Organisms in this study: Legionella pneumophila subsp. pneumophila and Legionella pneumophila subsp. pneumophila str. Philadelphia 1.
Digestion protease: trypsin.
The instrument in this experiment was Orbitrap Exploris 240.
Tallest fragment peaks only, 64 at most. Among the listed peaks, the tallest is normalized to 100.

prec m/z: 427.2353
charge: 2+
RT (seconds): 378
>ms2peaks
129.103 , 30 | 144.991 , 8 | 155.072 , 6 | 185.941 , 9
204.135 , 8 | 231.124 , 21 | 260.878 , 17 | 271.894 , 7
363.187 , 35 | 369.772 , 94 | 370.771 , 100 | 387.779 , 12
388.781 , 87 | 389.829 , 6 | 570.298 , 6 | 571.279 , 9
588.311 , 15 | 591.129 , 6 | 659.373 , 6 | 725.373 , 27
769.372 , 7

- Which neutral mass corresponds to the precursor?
  Computed: 852.456 Da. Method: (m/z − 1.00728) × 2.

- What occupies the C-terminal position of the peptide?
  It is lysine (K).

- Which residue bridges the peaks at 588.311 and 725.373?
  The separation is 137.062, consistent with histidine (H) at residue mass 137.059.

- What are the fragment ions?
  y2 204.135; y5 588.311; y6 725.373; y6²⁺ 363.187; y1-H2O 129.103; y5-NH3 571.279

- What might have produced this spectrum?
  KHQQQGK (probable)

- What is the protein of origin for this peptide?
  Propionyl CoA carboxylase beta subunit (lpg1827, Q5ZUH1, Legionella pneumophila), residues 47 to 53.

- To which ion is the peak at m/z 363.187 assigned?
  The peak at m/z 363.187 belongs to y6²⁺, i.e. the last 6 residues (HQQQGK), charge 2+.

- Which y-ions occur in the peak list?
  y2, y5 and y6.